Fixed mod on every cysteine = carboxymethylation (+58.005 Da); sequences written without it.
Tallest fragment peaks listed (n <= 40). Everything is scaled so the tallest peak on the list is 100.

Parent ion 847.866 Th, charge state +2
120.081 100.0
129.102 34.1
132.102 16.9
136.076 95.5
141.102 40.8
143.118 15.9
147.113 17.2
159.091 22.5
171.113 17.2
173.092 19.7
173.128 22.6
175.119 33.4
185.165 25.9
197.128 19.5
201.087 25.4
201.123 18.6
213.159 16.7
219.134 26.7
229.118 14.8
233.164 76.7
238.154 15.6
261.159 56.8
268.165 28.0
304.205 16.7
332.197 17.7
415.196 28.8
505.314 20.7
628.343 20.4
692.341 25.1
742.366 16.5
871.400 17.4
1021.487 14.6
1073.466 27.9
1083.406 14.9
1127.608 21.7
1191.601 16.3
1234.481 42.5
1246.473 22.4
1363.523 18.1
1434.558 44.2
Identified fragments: imm F 120.081, imm W 159.091, AE-CO internal 173.092, y1 175.119, AE internal 201.087, a2 233.164, b2 261.159, a3 304.205, b3 332.197, y5 742.366, y6 871.400, y8 1073.466, y9 1234.481, y10 1363.523, y11 1434.558
Leading candidate: LFAECSDESFWFR
Estimated probability: 99%
Also possible: none
PTMs: only the fixed ones
Molecular formula: C78H103N17O24S
Explained intensity: 47%
Cleavages seen: 7 of 12
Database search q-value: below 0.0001
From protein: OCIA domain-containing protein 1 (OCIAD1, A0A8I3W0H8)
Species: Callithrix jacchus
Neutral mass: 1693.717 Da

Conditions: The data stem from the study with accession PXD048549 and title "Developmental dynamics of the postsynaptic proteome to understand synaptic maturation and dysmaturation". The study's record names Callithrix jacchus and Mus musculus. Conditions of this sample: health: normal; time: adult; extract: postsynaptic density fraction. Peptides were generated by digestion with trypsin. The peptide ions were fragmented by HCD; the mass spectrometer was Q Exactive HF-X.